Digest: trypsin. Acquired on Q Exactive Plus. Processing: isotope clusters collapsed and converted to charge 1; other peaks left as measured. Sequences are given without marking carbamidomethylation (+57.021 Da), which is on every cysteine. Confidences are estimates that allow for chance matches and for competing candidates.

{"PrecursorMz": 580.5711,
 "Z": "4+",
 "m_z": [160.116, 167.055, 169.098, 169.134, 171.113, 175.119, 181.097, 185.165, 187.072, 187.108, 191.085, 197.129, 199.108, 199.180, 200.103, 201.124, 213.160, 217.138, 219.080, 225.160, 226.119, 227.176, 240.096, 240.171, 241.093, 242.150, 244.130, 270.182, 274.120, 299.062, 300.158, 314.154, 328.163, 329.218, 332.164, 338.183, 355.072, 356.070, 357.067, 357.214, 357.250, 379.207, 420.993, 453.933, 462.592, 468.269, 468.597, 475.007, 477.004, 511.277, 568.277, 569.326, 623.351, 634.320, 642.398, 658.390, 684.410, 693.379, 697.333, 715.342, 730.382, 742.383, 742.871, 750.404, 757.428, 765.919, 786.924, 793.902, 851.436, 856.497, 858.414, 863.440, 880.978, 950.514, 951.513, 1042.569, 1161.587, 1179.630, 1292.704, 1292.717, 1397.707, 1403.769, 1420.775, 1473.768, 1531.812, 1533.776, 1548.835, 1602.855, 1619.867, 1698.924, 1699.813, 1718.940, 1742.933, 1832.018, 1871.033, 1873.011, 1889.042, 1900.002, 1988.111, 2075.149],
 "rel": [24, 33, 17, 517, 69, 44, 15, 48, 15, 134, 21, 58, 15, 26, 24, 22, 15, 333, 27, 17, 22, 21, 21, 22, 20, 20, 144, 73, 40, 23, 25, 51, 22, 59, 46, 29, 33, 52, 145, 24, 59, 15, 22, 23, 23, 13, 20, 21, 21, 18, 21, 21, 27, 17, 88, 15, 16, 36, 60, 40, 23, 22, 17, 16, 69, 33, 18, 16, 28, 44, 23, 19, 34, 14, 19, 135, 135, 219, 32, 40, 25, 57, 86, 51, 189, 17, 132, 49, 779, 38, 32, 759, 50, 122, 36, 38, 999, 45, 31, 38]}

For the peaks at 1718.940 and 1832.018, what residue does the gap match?
The observed gap, 113.078, agrees with the residue mass of leucine or isoleucine (L/I), 113.084.

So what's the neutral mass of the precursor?
With 1.00728 as the proton mass, (m/z − 1.00728) × 4 = 2318.255 Da.

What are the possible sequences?
LMSVGLVAQQLHWVDREPLK (prob. 99%)

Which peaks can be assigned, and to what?
y3 (357.250), y5 (642.398), y6 (757.428), y7 (856.497), y8 (1042.569), y9 (1179.630), y10 (1292.717), y11 (1420.775), y12 (1548.835), y13 (1619.867), y14 (1718.940), y15 (1832.018), y16 (1889.042), y17 (1988.111), y18 (2075.149), b3 (332.164), y12-NH3 (1531.812), y12-H2O++ (765.919), y13-NH3 (1602.855), y16-H2O (1871.033), b3-H2O (314.154), a2 (217.138), int(SV-H2O) (169.098), int(GL) (171.113), int(LV-CO) (185.165), int(SV) (187.108), int(MS-CO) (191.085), int(AQ) (200.103), int(LV) (213.160), int(MS) (219.080), int(SVG-H2O) (226.119), int(QL) (242.150), int(SVG) (244.130), int(VGL) (270.182), int(AQQ) (328.163), int(SVGL) (357.214), int(QLH) (379.207)

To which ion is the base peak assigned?
The identity of the m/z 1889.042 peak is y16: the last 16 residues (GLVAQQLHWVDREPLK), charge 1+.

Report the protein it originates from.
tRNA-specific 2-thiouridylase MnmA (mnmA, A0A7H8UHZ1), residues 283 to 302.

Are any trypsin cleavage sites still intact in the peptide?
missed=1; after R16.

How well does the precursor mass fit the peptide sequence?
Theoretical m/z 580.5715; mass error -0.7 ppm.